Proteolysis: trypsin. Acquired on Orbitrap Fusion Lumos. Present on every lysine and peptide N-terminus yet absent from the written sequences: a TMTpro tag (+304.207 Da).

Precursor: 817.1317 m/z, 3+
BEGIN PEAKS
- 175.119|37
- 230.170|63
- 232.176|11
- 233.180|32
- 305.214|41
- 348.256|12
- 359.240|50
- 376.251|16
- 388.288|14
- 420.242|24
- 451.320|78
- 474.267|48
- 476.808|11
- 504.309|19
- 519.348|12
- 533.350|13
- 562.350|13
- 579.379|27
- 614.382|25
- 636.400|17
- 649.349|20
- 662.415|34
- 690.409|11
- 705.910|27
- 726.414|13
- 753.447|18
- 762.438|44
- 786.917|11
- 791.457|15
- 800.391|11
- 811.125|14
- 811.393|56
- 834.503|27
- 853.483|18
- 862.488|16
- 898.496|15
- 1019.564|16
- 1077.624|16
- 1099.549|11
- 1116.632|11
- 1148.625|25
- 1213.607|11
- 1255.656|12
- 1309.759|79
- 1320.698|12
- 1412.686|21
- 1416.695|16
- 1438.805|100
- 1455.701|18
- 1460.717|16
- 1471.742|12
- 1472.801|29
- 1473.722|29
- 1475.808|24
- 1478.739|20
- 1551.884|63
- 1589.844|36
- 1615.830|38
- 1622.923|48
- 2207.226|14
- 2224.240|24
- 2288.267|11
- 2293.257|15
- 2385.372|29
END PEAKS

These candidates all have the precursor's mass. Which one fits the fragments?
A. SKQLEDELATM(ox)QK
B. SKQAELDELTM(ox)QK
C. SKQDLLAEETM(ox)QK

Choice A, SKQLEDELATM(ox)QK. Matching the b and y ions to the spectrum gives 12 for A, 7 for B and 6 for C.

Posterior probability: 0.99
Fragment ions:
b7 1438.805
b6 1309.759
y1 451.320
b8 1551.884
b9 1622.923
whole tag 305.214
y3-CH4SO 662.415
y2 579.379
y5-CH4SO 834.503
b10-H2O 2+ 853.483
b10 2+ 862.488
y5 898.496
parent-H2O 3+ 811.125
y2-NH3 562.350
b4 2+ 533.350
y3 726.414
y8 1255.656
y9-CH4SO 1320.698
b3 2+ 476.808